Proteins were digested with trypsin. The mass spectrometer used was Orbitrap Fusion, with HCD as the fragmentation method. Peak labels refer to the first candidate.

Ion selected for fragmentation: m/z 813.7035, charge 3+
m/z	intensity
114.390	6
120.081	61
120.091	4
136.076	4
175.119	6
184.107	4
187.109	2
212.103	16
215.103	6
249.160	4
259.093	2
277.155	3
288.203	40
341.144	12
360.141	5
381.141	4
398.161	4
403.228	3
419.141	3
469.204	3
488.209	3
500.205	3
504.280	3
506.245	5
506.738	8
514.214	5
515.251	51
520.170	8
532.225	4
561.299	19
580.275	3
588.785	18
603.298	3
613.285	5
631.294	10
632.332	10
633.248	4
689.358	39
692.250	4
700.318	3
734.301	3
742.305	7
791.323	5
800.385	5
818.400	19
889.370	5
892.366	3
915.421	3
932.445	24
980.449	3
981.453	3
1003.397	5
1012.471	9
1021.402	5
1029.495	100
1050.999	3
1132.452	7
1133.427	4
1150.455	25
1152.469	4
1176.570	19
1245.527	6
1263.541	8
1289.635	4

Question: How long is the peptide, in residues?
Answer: 22 amino acid residues.

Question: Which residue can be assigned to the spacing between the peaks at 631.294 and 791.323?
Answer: The residue mass of cysteine (C) with carbamidomethylation is 160.031, which matches the gap of 160.029.

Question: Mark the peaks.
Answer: 175.119: y1+ +R | 288.203: y2+ +L | 403.228: y3+ +D | 504.280: y4+ +T | 561.299: y5+ +G | 632.332: y6+ +A | 689.358: y7+ +G | 818.400: y8+ +E | 932.445: y9+ +N | 1029.495: y10+ +P | 515.251: y10++ | 1176.570: y11+ +F | 588.785: y11++ | 1289.635: y12+ +I | 215.103: b2+ +VD | 631.294: b6+ | 791.323: b7+ +C[+57.0215] | 892.366: b8+ +T | 1021.402: b9+ +E | 1150.455: b10+ +E | 1263.541: b11+ +I | 800.385: y8-H2O+ | 915.421: y9-NH3+ | 1012.471: y10-NH3+ | 506.245: y10-H2O++ | 506.738: y10-NH3++ | 580.275: y11-NH3++ | 500.205: b5-H2O+ | 613.285: b6-H2O+ | 1003.397: b9-H2O+ | 1132.452: b10-H2O+ | 1245.527: b11-H2O+ | 187.109: a2+ | 603.298: a6+ | 184.107: internal-PN-CO | 212.103: internal-PN | 259.093: internal-EE | 341.144: internal-PNE | 360.141: internal-TEE | 419.141: internal-DSDT | 469.204: internal-PNEGA | 520.170: internal-C[+57.0215]TEE | 120.081: F immonium

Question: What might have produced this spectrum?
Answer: VDSDTLC[+57.0215]TEEIFPNEGAGTDLR (confidence 0.99)

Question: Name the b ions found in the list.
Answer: b2, b6, b7, b8, b9, b10 and b11.

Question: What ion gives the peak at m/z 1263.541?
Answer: m/z 1263.541 is assigned as b11+, that is, the first 11 residues (VDSDTLCTEEI), charge 1+.

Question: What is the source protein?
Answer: NADH-ubiquinone oxidoreductase 75 kDa subunit, mitochondrial (Ndufs1, Q66HF1), residues 361 to 382.

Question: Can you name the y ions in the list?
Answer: y1, y2, y3, y4, y5, y6, y7, y8, y9, y10, y11 and y12.